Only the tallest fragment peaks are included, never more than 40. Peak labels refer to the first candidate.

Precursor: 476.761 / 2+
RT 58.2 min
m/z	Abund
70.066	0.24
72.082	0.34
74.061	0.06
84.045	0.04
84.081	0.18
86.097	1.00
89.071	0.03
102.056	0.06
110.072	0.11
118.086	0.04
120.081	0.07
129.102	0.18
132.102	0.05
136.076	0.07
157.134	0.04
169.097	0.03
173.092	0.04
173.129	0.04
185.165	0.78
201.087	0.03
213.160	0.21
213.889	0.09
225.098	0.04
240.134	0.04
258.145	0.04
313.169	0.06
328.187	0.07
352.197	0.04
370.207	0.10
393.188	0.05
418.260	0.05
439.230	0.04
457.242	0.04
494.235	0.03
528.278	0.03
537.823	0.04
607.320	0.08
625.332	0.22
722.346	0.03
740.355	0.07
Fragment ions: 132.102: y(1), 370.207: y(3), 457.242: y(4), 528.278: y(5), 625.332: y(6), 313.169: y(6)++, 740.355: y(7), 213.160: b(2), 328.187: b(3), 352.197: y(3)-H2O, 439.230: y(4)-H2O, 607.320: y(6)-H2O, 722.346: y(7)-H2O, 185.165: a(2), 169.097: PA internal, 225.098: SH internal, 393.188: PASH internal, 494.235: PASHT internal, 70.066: immonium P, 72.082: immonium V, 74.061: immonium T, 86.097: immonium L/I, 110.072: immonium H
Best match: LVDPASHTL
Estimated confidence: 99%
Mods: none | Chemical formula: C42H69N11O14 | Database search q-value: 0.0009 | Protein: Semaphorin-4F (SEMA4F, O95754) | Precursor neutral mass: 951.507 Da | Residues the ladder does not order: L1-V2, H7-T8

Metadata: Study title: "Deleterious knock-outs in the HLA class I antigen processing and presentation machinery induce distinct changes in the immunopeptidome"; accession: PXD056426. This sample is of Homo sapiens origin. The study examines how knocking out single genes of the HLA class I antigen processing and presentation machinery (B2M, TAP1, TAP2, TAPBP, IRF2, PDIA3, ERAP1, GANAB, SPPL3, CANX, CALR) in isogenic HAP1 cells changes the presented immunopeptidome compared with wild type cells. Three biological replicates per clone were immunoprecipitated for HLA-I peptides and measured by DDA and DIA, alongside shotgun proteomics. Recorded for this sample: strain: HAP1; material: cultured cells; extract: HLA class I immunopeptides (W6/32 immunoprecipitation). Digestion protocol: none (no protease). Spectra from Q Exactive HF, fragmentation method HCD.